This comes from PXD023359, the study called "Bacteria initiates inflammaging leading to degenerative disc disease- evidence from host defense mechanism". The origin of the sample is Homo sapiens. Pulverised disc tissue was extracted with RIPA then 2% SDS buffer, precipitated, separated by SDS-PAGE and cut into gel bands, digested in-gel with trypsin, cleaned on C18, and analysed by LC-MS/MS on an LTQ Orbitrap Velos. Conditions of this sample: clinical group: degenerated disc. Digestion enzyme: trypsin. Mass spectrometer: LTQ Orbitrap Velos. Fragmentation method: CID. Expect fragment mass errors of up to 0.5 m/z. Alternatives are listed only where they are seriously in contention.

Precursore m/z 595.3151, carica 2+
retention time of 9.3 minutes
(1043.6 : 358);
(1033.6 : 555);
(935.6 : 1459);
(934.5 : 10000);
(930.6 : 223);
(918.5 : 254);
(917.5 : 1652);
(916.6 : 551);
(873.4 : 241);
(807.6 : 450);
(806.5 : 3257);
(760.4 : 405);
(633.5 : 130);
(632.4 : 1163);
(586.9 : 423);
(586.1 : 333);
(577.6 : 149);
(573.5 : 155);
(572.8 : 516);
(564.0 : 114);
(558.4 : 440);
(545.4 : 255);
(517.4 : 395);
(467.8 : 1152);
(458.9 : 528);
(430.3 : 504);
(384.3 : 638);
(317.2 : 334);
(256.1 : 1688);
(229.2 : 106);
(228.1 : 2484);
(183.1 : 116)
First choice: [Carbamidomethyl]-VVQC[Propionamide]SDLGLK [0.75]; else anything else [0.25]
Measured neutral mass: 1188.616 Da
Matched peaks:
- y8+, 934.5
- y7+, 806.5
- a2+, 228.1
- b2+, 256.1
- y8-NH3+, 917.5
- y8+ M+1, 935.6
- y6+, 632.4
- y8++, 467.8
- b3+, 384.3
- y9+, 1033.6
- y8-H2O+, 916.6
- y8-H2O++, 458.9
- y4+, 430.3
- y7+ M+1, 807.6
- b4+, 558.4
- b6+, 760.4
- y9++, 517.4
- b9+, 1043.6
- y3+, 317.2
- y5+, 545.4
- y8-NH3+ M+1, 918.5
- b7+, 873.4
- b8+, 930.6
- y6+ M+1, 633.5